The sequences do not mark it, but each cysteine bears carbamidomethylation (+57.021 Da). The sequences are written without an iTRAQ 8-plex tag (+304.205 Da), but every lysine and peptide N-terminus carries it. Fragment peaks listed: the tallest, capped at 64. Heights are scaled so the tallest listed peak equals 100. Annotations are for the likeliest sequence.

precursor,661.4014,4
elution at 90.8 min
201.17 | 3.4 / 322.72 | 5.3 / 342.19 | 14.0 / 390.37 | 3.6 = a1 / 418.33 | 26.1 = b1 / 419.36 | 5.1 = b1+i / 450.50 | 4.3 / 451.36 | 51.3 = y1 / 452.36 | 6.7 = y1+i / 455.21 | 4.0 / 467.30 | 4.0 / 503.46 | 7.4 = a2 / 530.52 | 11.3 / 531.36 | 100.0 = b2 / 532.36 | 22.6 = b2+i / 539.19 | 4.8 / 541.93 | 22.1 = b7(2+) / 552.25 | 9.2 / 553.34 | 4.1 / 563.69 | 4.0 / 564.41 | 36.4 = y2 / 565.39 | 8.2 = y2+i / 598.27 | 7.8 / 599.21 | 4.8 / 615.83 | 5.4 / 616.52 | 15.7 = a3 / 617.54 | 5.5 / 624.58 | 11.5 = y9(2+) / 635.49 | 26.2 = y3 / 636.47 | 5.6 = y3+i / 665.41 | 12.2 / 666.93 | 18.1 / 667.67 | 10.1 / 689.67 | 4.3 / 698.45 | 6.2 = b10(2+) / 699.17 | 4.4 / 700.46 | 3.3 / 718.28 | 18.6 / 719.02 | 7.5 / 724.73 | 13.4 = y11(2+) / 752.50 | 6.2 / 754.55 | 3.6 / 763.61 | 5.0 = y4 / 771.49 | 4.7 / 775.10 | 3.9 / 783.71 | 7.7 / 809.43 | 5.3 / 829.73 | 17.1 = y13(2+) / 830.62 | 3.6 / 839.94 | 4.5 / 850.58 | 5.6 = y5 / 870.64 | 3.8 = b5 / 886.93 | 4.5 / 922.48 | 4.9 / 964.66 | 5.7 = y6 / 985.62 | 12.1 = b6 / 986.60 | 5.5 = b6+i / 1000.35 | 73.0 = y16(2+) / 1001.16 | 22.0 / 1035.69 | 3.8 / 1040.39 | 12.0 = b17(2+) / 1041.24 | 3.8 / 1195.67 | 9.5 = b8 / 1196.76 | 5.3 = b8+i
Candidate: LLLPEDPLISGLLNSQALK
Confidence: 99%
Chemical formula: C107[13C]14H208N28[15N]2O34
Calculated monoisotopic mass: 2641.5880 Da
Error: -4.3 ppm
Bonds covered: 14 of 18
Protein match: Fatty acid synthase (Fasn, P12785)

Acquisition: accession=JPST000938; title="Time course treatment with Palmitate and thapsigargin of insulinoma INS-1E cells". organism=Rattus rattus. Recorded for this sample: material: INS-1E insulinoma cells; strain: INS-1E. The peptides result from digestion with trypsin. Spectra were recorded on LTQ Orbitrap Velos using CID fragmentation. MS2 resolution: low (0.5 m/z tolerance).